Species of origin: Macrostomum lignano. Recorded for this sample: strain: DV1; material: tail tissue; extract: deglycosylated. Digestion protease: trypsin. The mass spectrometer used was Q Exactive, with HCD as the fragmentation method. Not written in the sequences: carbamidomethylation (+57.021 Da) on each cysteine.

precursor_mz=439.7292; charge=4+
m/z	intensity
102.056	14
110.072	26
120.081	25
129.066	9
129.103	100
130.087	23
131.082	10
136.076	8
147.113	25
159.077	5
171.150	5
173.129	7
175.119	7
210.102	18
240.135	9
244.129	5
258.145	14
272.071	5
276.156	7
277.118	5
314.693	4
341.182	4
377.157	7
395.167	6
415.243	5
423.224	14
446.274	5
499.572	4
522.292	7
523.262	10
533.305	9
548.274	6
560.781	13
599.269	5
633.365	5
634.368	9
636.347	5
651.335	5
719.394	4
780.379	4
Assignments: 147.113 = y1 +K, 276.156 = y2 +E, 423.224 = y3 +F, 522.292 = y4 +V, 651.335 = y5 +E, 780.379 = y6 +E, 560.781 = y9²⁺ +PDK, 548.274 = y13³⁺, 636.347 = b5, 129.103 = y1-H2O, 130.087 = y1-NH3, 258.145 = y2-H2O, 341.182 = internal-PDK, 377.157 = internal-EQH-H2O, 395.167 = internal-EQH, 523.262 = internal-KEQH, 599.269 = internal-PDKEE, 102.056 = imm E, 110.072 = imm H, 120.081 = imm F
First choice: LKEQHPDKEEVFEK [secure]
Mods: none
Formula: C78H122N20O26
Calculated mass: 1754.8839 Da
Measured neutral mass: 1754.888 Da